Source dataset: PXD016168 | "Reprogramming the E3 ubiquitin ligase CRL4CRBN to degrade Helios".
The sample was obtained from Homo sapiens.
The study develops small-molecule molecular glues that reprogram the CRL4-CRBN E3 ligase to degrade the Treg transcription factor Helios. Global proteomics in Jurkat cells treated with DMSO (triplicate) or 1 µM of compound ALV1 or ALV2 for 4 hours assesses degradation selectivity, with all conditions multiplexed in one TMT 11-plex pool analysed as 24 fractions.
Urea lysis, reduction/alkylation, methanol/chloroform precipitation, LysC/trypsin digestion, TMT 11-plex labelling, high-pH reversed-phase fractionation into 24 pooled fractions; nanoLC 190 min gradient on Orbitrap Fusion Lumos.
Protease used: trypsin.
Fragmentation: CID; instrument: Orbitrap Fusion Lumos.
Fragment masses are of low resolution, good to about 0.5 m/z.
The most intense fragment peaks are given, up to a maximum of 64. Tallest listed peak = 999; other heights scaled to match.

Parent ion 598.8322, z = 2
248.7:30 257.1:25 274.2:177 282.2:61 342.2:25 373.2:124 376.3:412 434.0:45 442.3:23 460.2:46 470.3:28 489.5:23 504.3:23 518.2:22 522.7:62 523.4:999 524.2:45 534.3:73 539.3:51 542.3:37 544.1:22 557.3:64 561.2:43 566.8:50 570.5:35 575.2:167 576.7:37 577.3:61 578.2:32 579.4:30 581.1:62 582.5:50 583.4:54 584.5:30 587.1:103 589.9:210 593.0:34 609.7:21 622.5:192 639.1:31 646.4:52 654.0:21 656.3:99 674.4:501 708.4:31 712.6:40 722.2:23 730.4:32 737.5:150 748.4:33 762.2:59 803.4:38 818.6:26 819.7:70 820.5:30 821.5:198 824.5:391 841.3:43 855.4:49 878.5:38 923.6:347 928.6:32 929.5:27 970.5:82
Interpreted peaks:
376.3 y1 +K[TMT6plex]
523.4 y2 +F
622.5 y3 +V
737.5 y4 +D
824.5 y5 +S
923.6 y6 +V
274.2 b2 +LC[Carbamidomethyl]
373.2 b3 +V
460.2 b4 +S
575.2 b5 +D
674.4 b6 +V
821.5 b7 +F
442.3 b4-H2O
557.3 b5-H2O
656.3 b6-H2O
803.4 b7-H2O
646.4 a6
589.9 precursor-H2O^2+
Matches:
1. LC[Carbamidomethyl]VSDVFK[TMT6plex] | very high, 99%
Mods: carbamidomethylation on C2 and a TMT 6/10/11-plex tag on K8 | Molecular formula: C51[13C]4H90N11[15N]O15S | Precursor mass error: +2.1 ppm | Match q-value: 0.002 | Taxon: Homo sapiens | Observed mass: 1195.650 Da